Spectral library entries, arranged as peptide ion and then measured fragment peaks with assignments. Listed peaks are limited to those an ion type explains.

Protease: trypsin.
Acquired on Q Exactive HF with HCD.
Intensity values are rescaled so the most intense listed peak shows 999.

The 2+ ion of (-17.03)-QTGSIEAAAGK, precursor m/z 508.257
[129.103, 617] [y1-H2O+]
[195.076, 999] [b2-H2O+]
[204.134, 781] [y2+]
[272.124, 460] [internal EAA]
[275.171, 988] [y3+]
[346.203, 467] [y4+]
[357.141, 530] [b4+]
[417.244, 992] [y5+]
[546.285, 887] [y6+]
Match confidence: confident, 99%